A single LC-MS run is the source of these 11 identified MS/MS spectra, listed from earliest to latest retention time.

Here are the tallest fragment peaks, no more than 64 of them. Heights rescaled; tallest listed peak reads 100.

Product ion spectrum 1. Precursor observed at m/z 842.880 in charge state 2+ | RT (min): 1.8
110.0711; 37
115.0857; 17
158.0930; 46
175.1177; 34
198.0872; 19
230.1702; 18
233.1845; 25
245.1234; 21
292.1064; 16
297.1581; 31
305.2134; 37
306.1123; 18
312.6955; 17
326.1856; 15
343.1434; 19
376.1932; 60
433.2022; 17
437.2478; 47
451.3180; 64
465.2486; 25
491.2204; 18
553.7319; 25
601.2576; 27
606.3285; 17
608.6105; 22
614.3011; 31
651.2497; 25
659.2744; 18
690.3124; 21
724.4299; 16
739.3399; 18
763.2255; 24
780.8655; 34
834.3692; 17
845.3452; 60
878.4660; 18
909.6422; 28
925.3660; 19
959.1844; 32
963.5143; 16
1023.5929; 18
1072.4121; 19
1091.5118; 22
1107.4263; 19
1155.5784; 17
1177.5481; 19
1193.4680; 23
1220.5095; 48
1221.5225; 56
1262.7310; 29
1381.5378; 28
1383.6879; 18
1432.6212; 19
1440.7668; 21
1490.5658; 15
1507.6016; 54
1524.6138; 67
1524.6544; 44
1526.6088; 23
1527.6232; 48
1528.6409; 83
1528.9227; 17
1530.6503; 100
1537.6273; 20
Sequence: [TMTpro]-C[Carbamidomethyl]PQAC[Carbamidomethyl]IC[Carbamidomethyl]DNSR
Conf.: 0.99
Matched peaks: [(175.12, "y1 +R"), (376.19, "y3 +NS"), (491.22, "y4 +D"), (651.25, "y5 +C[Carbamidomethyl]"), (1220.51, "y10"), (465.25, "b1 +[TMTpro]-C[Carbamidomethyl]"), (158.09, "y1-NH3"), (245.12, "y2-NH3"), (437.25, "a1"), (834.37, "prec-NH3++"), (305.21, "whole tag"), (1221.52, "y10 13C")]

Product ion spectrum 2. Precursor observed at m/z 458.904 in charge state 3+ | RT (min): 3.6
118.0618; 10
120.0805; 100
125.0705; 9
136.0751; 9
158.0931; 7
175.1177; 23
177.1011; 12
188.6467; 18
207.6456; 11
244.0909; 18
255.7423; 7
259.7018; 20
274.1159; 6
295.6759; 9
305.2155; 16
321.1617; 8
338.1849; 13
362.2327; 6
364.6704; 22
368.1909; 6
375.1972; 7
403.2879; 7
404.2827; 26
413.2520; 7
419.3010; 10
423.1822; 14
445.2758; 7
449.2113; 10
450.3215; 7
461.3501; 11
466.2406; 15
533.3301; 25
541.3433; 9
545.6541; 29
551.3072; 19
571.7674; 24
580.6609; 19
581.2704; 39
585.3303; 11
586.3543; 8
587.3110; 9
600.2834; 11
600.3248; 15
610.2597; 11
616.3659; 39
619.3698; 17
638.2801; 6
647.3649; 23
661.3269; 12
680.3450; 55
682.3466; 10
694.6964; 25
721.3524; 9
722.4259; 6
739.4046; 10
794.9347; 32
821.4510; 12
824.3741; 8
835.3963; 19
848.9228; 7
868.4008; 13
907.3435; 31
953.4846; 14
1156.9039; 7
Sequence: [TMTpro]-VEGGFDQYR
Conf.: 0.99
Matched peaks: [(175.12, "y1 +R"), (338.18, "y2 +Y"), (466.24, "y3 +Q"), (581.27, "y4 +D"), (364.67, "y5++ +F"), (404.28, "b1 +[TMTpro]-V"), (533.33, "b2 +E"), (647.36, "b4 +GG"), (158.09, "y1-NH3"), (321.16, "y2-NH3"), (449.21, "y3-NH3"), (824.37, "y7-H2O"), (619.37, "a4"), (244.09, "int(EGG)"), (120.08, "imm F"), (136.08, "imm Y"), (305.22, "whole tag")]

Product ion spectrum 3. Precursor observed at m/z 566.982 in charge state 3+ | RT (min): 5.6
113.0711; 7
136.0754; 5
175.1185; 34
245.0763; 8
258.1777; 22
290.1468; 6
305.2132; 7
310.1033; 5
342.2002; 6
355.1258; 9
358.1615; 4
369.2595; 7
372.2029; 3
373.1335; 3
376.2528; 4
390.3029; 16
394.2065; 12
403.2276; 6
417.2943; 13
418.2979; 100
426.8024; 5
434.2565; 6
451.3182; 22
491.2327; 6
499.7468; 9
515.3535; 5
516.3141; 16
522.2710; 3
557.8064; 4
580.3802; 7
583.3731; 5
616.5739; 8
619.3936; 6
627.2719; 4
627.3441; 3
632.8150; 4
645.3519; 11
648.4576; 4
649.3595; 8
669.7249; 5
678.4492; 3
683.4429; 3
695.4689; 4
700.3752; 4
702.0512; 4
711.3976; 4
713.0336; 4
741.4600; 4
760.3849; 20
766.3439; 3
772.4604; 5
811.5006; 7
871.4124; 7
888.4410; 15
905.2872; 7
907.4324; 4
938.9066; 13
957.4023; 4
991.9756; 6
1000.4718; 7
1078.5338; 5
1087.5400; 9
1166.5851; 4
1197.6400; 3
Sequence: [TMTpro]-LPPAQQDEIIDR
Conf.: 0.99
Matched peaks: [(175.12, "y1 +R"), (290.15, "y2 +D"), (403.23, "y3 +I"), (516.31, "y4 +I"), (645.35, "y5 +E"), (760.38, "y6 +D"), (888.44, "y7 +Q"), (1087.54, "y9 +AQ"), (418.30, "b1 +[TMTpro]-L"), (515.35, "b2 +P"), (683.44, "b4 +PA"), (811.50, "b5 +Q"), (627.34, "y5-H2O"), (871.41, "y7-NH3"), (499.75, "y8-H2O++"), (632.82, "y11-NH3++"), (390.30, "a1"), (245.08, "int(DE)"), (342.20, "int(IID)"), (355.13, "int(QDE-H2O)"), (358.16, "int(DEI)"), (373.13, "int(QDE)"), (394.21, "int(PPAQ)"), (522.27, "int(PPAQQ)"), (305.21, "whole tag")]

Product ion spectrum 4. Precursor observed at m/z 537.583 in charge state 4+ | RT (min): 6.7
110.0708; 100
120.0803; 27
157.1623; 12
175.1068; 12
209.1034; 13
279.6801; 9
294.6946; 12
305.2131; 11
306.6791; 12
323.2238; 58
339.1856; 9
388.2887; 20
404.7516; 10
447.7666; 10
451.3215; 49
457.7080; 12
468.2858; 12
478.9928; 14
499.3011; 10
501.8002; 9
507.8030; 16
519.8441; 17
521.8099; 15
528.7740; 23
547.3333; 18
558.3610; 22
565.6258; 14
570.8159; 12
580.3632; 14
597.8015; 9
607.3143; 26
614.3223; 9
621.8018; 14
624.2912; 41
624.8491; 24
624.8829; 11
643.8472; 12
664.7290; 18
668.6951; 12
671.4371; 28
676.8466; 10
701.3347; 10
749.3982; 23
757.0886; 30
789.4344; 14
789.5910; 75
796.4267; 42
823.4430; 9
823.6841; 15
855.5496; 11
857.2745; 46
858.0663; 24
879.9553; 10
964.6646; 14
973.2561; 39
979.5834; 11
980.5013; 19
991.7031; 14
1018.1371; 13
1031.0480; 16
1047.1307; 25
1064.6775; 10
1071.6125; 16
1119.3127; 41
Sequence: [TMTpro]-GPVLHIVVVGFHHK[TMTpro]
Conf.: 0.90
Matched peaks: [(451.32, "y1 +K[TMTpro]"), (294.69, "y2++ +H"), (558.36, "b3 +[TMTpro]-GPV"), (671.44, "b4 +L"), (404.75, "b5++ +H"), (110.07, "imm H"), (120.08, "imm F"), (305.21, "whole tag")]

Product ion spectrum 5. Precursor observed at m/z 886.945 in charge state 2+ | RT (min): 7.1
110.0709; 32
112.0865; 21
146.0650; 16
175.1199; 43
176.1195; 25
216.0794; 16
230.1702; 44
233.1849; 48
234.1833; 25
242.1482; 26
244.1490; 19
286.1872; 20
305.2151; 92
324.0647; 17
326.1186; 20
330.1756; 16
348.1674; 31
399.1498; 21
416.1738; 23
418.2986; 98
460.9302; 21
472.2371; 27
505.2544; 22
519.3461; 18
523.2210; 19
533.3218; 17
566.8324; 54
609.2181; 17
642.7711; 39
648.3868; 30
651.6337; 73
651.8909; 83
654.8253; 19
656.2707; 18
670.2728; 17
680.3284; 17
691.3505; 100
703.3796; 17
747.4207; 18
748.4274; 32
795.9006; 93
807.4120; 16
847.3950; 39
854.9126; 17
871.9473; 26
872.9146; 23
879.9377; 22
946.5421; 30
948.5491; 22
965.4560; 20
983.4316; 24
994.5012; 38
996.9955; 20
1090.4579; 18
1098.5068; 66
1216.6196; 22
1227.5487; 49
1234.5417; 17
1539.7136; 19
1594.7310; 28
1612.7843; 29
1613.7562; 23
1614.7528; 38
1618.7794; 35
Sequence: [TMTpro]-IEEAYGDVSGLC[Carbamidomethyl]R
Conf.: 0.90
Matched peaks: [(175.12, "y1 +R"), (505.25, "y4 +GLC[Carbamidomethyl]"), (691.35, "y6 +VS"), (418.30, "b1 +[TMTpro]-I"), (747.42, "b4 +EEA"), (519.35, "a2"), (648.39, "a3"), (112.09, "imm R-NH3"), (305.22, "whole tag")]

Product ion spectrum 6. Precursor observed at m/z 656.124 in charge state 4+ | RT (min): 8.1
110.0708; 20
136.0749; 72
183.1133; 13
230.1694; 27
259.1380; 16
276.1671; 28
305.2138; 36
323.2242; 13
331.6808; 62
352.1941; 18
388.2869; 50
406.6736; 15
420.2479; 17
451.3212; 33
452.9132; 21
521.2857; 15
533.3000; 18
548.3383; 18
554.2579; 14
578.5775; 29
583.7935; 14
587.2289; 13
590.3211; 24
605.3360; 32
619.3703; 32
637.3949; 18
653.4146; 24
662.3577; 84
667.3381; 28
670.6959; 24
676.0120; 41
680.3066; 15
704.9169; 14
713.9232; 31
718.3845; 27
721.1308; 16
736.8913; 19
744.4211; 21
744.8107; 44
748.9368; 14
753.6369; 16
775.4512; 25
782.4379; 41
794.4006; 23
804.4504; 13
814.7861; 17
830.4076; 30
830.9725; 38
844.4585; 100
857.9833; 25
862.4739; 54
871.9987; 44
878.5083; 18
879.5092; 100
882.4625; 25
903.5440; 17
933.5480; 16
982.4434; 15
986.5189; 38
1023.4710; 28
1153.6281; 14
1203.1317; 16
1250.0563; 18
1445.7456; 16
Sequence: [TMTpro]-NWGLSVYADK[TMTpro]PETTK[TMTpro]
Conf.: 0.99
Matched peaks: [(451.32, "y1 +K[TMTpro]"), (653.41, "y3 +TT"), (879.51, "y5 +PE"), (713.92, "y7++ +DK[TMTpro]"), (830.97, "y9++ +YA"), (605.34, "b2 +[TMTpro]-NW"), (662.36, "b3 +G"), (862.47, "b5 +LS"), (704.92, "y7-H2O++"), (844.46, "b5-H2O"), (619.37, "int(ADK[TMTpro])"), (782.44, "int(YADK[TMTpro])"), (136.07, "imm Y"), (305.21, "whole tag")]

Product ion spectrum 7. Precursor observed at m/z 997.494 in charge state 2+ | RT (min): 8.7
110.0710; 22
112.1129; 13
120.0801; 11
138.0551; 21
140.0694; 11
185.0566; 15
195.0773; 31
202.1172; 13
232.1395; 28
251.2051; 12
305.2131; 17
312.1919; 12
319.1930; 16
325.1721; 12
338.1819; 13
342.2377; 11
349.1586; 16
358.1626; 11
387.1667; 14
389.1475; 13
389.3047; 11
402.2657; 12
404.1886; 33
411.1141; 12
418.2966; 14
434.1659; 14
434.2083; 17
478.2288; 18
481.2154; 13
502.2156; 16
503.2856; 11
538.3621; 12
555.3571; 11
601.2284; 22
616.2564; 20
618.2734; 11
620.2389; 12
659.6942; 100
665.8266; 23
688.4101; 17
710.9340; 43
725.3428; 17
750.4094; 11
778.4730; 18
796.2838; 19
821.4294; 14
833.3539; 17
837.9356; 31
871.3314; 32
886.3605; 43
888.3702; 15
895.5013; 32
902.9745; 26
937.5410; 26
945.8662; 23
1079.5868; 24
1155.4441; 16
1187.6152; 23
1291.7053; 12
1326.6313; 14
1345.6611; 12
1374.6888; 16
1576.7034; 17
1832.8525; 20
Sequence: [TMTpro]-LVFNPDQEDLDGDGR
Conf.: 0.90
Matched peaks: [(232.14, "y2 +GR"), (404.19, "y4 +GD"), (1576.70, "y14"), (418.30, "b1 +[TMTpro]-L"), (778.47, "b4 +VFN"), (387.17, "y4-NH3"), (1345.66, "b9-NH3"), (120.08, "imm F"), (305.21, "whole tag")]

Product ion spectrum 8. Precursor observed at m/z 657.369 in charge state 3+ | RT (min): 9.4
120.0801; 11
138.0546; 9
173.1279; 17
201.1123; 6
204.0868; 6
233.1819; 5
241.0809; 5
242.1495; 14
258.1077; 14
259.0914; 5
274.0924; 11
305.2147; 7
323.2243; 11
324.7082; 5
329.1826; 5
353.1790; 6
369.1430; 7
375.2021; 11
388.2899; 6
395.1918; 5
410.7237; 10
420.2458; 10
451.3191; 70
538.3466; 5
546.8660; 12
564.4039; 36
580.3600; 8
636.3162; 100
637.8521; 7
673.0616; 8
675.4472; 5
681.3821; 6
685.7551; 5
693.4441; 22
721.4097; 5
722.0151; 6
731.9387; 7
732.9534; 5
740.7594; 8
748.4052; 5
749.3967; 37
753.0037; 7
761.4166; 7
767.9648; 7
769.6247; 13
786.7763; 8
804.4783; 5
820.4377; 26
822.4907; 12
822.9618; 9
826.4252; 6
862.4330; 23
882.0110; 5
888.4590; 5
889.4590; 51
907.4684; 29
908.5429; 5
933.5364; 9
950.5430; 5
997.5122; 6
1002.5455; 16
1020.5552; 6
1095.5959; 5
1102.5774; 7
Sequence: [TMTpro]-DTDIASLQEELK[TMTpro]
Conf.: 0.99
Matched peaks: [(451.32, "y1 +K[TMTpro]"), (564.40, "y2 +L"), (693.44, "y3 +E"), (822.49, "y4 +E"), (950.54, "y5 +Q"), (420.25, "b1 +[TMTpro]-D"), (636.32, "b3 +TD"), (749.40, "b4 +I"), (820.44, "b5 +A"), (907.47, "b6 +S"), (1020.56, "b7 +L"), (804.48, "y4-H2O"), (889.46, "b6-H2O"), (1002.55, "b7-H2O"), (721.41, "a4"), (241.08, "int(EE-H2O)"), (242.15, "int(LQ)"), (258.11, "int(QE)"), (259.09, "int(EE)"), (329.18, "int(SLQ)"), (305.21, "whole tag")]

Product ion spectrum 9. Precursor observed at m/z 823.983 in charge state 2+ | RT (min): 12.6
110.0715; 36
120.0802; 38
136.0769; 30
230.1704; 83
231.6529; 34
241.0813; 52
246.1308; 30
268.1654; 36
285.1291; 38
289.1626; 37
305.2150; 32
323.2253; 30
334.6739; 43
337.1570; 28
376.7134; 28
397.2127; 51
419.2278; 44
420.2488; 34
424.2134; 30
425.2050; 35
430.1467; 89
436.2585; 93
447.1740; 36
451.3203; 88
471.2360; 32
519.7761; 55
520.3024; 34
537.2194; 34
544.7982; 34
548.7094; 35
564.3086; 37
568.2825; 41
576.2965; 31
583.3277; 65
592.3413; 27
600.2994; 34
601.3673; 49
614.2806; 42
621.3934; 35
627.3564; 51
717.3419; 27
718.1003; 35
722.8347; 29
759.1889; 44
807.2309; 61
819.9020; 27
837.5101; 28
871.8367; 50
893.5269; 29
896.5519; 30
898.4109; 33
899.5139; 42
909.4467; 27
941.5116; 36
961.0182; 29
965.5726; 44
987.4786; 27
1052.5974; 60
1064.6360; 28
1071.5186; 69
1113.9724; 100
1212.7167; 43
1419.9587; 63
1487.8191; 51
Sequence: [TMTpro]-MFPALGFGAK[TMTpro]
Conf.: 0.90
Matched peaks: [(451.32, "y1 +K[TMTpro]"), (896.55, "y6"), (1064.64, "y8 +PA"), (436.26, "b1 +[TMTpro]-M"), (583.33, "b2 +F"), (120.08, "imm F"), (305.22, "whole tag")]

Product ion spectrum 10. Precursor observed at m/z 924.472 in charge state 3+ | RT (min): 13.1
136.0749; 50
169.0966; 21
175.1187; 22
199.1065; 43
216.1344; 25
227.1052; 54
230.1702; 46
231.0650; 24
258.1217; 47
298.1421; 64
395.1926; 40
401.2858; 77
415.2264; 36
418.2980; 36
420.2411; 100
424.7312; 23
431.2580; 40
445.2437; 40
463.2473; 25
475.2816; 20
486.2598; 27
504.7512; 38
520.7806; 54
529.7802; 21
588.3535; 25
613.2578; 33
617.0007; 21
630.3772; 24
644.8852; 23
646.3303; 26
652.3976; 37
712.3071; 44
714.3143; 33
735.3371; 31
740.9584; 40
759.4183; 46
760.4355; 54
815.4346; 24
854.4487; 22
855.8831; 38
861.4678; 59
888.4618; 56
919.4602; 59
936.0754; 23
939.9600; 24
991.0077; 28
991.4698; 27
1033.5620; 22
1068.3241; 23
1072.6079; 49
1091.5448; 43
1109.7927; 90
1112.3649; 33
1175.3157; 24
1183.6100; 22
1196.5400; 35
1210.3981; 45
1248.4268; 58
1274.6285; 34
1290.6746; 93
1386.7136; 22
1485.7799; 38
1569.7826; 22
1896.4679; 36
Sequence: [TMTpro]-DPLEETPEAPVPTNMSTAADLLR
Conf.: 0.90
Matched peaks: [(175.12, "y1 +R"), (401.29, "y3 +LL"), (1091.54, "y10"), (1485.78, "y14"), (420.24, "b1 +[TMTpro]-D"), (630.38, "b3 +PL"), (759.42, "b4 +E"), (888.46, "b5 +E"), (415.23, "y8-NH3++")]

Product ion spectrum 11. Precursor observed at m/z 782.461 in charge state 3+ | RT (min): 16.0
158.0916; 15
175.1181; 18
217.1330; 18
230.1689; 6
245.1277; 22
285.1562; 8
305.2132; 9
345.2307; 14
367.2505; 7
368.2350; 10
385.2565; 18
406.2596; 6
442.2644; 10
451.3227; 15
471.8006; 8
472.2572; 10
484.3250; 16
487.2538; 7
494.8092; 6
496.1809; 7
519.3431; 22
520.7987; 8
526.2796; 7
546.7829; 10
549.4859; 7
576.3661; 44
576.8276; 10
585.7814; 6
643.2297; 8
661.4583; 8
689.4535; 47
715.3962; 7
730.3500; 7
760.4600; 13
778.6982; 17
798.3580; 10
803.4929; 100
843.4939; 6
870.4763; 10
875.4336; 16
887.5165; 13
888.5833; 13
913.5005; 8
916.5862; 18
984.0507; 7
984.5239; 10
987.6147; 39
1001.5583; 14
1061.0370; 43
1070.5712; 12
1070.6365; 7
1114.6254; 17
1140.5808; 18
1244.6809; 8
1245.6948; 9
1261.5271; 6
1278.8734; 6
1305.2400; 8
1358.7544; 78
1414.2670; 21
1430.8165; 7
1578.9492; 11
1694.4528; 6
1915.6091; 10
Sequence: [TMTpro]-TLGLNIAPFINQFQVPIR
Conf.: 0.99
Matched peaks: [(175.12, "y1 +R"), (385.26, "y3 +PI"), (484.33, "y4 +V"), (887.52, "y7 +QFQ"), (1001.56, "y8 +N"), (1114.63, "y9 +I"), (1358.75, "y11 +PF"), (715.40, "y12++ +A"), (406.26, "b1 +[TMTpro]-T"), (519.34, "b2 +L"), (576.37, "b3 +G"), (689.45, "b4 +L"), (803.49, "b5 +N"), (916.59, "b6 +I"), (987.61, "b7 +A"), (158.09, "y1-NH3"), (368.24, "y3-NH3"), (870.48, "y7-NH3"), (984.52, "y8-NH3"), (1244.68, "y10-NH3"), (661.46, "a4"), (888.58, "a6"), (217.13, "int(PF-CO)"), (245.13, "int(PF)"), (285.16, "int(GLN)"), (472.26, "int(PFIN)"), (305.21, "whole tag"), (1245.69, "y10-NH3 13C")]

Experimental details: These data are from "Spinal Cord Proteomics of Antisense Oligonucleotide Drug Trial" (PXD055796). Organism of origin: Homo sapiens. Conditions of this sample: run type: fraction series; material: spinal cord tissue; extract: high-pH reversed-phase peptide fraction; fraction: 54. Enzyme used for proteolysis: trypsin. Which instrument and fragmentation? Orbitrap Astral and HCD.